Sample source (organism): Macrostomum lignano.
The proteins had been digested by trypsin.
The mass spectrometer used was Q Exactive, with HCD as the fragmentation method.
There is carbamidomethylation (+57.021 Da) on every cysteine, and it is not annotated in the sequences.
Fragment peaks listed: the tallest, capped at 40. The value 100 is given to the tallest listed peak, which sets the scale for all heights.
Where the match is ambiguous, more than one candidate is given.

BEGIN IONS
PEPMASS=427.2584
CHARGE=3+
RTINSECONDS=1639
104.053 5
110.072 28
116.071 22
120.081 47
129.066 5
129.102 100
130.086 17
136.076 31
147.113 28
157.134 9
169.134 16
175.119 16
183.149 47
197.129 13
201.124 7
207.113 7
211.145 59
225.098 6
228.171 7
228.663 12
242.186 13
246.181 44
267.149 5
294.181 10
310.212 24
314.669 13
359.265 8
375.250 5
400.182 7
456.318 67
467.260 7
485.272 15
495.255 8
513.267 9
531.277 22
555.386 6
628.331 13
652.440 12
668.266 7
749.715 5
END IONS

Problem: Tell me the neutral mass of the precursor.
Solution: Neutral mass: 1278.753 Da; formula: (m/z − 1.00728) × 3.

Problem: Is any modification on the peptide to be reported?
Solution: No reportable modification.

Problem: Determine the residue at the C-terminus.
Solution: Lysine [K].

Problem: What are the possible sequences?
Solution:
1. LKSSDPPVPLVK (99%)

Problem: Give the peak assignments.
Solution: y1 147.113, y2 246.181, y3 359.265, y4 456.318, y4 2+ 228.663, y5 555.386, y6 652.440, y7 2+ 375.250, b2 242.186, b5 531.277, b6 628.331, b6 2+ 314.669, y1-H2O 129.102, y1-NH3 130.086, y2-H2O 228.171, b5-H2O 513.267, int(PPV) 294.181, int(VPL) 310.212

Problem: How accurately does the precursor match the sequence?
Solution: The calculated value is m/z 427.2589, and the resulting error is -1.1 ppm.

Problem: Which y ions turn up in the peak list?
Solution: y1, y2, y3, y4, y5, y6 and y7.